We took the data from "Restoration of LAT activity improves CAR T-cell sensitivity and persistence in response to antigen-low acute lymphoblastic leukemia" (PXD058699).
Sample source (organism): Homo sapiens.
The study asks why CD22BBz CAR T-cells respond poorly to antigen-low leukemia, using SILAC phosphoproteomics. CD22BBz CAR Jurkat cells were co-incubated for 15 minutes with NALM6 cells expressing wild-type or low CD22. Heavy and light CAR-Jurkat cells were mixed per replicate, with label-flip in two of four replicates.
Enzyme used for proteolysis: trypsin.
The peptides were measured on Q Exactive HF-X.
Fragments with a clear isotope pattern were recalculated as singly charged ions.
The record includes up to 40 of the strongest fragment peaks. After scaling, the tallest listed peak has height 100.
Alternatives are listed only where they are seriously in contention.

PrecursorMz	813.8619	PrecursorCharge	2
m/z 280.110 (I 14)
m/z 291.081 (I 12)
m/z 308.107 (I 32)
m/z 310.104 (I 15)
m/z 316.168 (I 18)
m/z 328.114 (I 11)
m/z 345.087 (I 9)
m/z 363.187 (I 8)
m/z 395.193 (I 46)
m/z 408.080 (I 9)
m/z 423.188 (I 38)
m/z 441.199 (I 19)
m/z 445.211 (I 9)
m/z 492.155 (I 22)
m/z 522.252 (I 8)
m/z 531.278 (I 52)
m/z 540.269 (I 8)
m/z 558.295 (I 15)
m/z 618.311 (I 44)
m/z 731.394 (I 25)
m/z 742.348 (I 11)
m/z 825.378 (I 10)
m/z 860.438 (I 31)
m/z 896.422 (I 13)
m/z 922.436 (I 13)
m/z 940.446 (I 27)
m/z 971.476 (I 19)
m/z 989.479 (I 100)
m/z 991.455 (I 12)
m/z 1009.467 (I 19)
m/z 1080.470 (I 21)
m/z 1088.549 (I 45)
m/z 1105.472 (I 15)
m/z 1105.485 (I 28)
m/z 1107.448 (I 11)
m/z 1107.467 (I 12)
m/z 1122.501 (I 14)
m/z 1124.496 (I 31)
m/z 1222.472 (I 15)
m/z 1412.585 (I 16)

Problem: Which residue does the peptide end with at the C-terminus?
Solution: Lysine (K)

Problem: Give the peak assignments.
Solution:
y9: 989.479
y5: 531.278
y10: 1088.549
y6: 618.311
y8: 860.438
y7: 731.394
b4-98: 441.199
y9-18: 971.476
b3-98: 328.114
b3-18: 408.080
b5-98: 540.269
y3: 363.187

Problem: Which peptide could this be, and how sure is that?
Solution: EES(+79.97)LVEELSPASEK (confidence 99%)

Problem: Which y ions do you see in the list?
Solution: y3, y5, y6, y7, y8, y9 and y10.

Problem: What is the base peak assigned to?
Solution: Assignment for m/z 989.479: y9, i.e. the last 9 residues (EELSPASEK), charge 1+.

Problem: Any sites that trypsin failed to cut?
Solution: No site was missed.